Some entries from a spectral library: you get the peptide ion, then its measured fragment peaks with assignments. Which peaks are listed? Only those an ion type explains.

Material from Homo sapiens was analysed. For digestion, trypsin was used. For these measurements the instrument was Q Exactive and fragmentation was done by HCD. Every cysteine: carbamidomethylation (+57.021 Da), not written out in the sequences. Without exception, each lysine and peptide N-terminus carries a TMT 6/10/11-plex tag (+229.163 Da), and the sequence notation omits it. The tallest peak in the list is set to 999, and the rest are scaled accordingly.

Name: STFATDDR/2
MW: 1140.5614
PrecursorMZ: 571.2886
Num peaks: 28
112.09 35 R-NH3 immonium
120.08 26 F immonium
158.09 125 y1-NH3
175.12 749 y1
230.17 313 intact tag
273.12 122 y2-NH3
289.21 48 a1
290.15 999 y2
317.20 87 b1
332.11 29 int TDD
388.15 34 y3-NH3
390.26 39 a2
405.17 30 y3
418.25 113 b2
506.22 28 y4
537.33 114 a3
562.28 71 precursor-H2O^2+
565.32 245 b3
577.26 36 y5
608.36 43 a4
636.36 215 b4
707.30 29 y6-NH3
724.33 53 y6
737.40 48 b5
825.38 55 y7
834.42 56 b6-H2O
852.43 361 b6
967.46 125 b7
Confidence: high, 99%

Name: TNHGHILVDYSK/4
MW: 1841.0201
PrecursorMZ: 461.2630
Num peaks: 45
110.07 382 H immonium
136.08 830 Y immonium
167.09 82 int HG-CO
185.17 19 int LV-CO
195.09 41 int HG
199.18 22 int IL-CO
213.16 13 int LV
223.11 11 int YS-CO
223.16 36 y2-H2O^2+
227.18 20 int IL
230.17 171 intact tag
232.16 24 y2^2+
233.09 12 int YS-H2O
251.10 91 int YS
251.15 20 int HI
291.66 31 b3^2+
308.17 36 int GHI
320.17 89 b4^2+
328.19 12 int LVD
331.22 28 b1
359.25 18 y1-NH3
376.28 605 y1
379.70 22 b5-H2O^2+
380.19 41 b5-NH3^2+
388.70 999 b5^2+
417.27 12 a2
436.24 15 b6-H2O^2+
436.73 16 b6-NH3^2+
445.25 320 b6^2+
445.30 28 y2-H2O
463.31 695 y2
501.79 108 b7^2+
551.32 16 b8^2+
554.33 66 a3
582.32 131 b3
608.36 24 y3-H2O
608.84 51 b9^2+
611.35 18 a4
622.32 17 b4-NH3
626.37 99 y3
639.34 383 b4
723.39 19 y4-H2O
741.40 51 y4
748.41 23 a5
776.40 77 b5
Confidence: high, 99%

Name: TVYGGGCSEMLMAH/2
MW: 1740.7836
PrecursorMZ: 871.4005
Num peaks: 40
102.06 37 E immonium
104.05 80 M immonium
110.07 358 H immonium
133.04 68 C(cam) immonium
136.08 64 Y immonium
156.08 999 y1
199.07 67 int SE-H2O
209.10 99 y2-H2O
217.08 54 int SE
217.14 47 int ML-CO
227.11 390 y2
230.17 316 intact tag
245.13 40 int ML
303.22 67 a1
331.22 177 b1
358.15 124 y3
402.29 28 a2
412.28 20 b2-H2O
430.29 254 b2
471.24 36 y4
565.36 46 a3
593.35 224 b3
650.37 137 b4
707.39 161 b5
736.42 28 a6
764.42 245 b6
896.45 96 a7
924.45 249 b7
983.48 53 a8
993.47 111 b8-H2O
1011.48 190 b8
1112.53 199 a9
1122.51 61 b9-H2O
1140.52 632 b9
1243.57 108 a10
1271.56 339 b10
1356.65 51 a11
1366.64 27 b11-H2O
1384.65 118 b11
1515.70 27 b12
Confidence: high, 99%